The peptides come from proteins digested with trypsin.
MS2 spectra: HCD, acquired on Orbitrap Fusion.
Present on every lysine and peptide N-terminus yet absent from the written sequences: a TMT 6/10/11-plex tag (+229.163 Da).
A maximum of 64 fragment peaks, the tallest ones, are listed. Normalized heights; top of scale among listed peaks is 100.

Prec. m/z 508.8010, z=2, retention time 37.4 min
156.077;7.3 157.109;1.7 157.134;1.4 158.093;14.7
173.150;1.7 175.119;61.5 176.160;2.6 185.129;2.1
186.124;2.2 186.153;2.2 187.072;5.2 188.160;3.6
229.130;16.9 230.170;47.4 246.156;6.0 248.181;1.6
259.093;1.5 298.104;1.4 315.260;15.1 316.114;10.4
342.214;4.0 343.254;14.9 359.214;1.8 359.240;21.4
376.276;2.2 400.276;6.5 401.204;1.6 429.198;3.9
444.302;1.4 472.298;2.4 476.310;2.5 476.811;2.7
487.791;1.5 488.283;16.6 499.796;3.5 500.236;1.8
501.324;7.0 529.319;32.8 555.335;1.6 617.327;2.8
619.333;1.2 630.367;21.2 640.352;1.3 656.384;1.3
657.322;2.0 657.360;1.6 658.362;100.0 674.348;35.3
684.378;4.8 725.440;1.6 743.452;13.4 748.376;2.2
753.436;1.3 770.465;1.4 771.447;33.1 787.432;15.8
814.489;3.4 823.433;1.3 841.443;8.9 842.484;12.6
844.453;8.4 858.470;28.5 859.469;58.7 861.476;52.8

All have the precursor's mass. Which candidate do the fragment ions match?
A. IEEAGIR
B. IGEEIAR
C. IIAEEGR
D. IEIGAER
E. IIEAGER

B, that is, IGEEIAR. For the b and y ions, the match counts are 5 for A, 12 for B, 4 for C, 5 for D and 4 for E.

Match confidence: almost certain
Peak assignments:
* 157.109 = y(1)-H2O
* 157.134 = int(IA-CO)
* 158.093 = y(1)-NH3
* 175.119 = y(1)
* 185.129 = int(IA)
* 187.072 = int(GE)
* 229.130 = y(2)-NH3
* 230.170 = cleaved tag
* 246.156 = y(2)
* 259.093 = int(EE)
* 298.104 = int(GEE-H2O)
* 315.260 = a(1)
* 316.114 = int(GEE)
* 342.214 = y(3)-NH3
* 343.254 = b(1)
* 359.240 = y(3)
* 400.276 = b(2)
* 429.198 = int(GEEI)
* 488.283 = y(4)
* 499.796 = precursor-H2O^2
* 501.324 = a(3)
* 529.319 = b(3)
* 617.327 = y(5)
* 630.367 = a(4)
* 640.352 = b(4)-H2O
* 657.322 = y(6)-NH3
* 658.362 = b(4)
* 674.348 = y(6)
* 743.452 = a(5)
* 753.436 = b(5)-H2O
* 771.447 = b(5)
* 814.489 = a(6)
* 842.484 = b(6)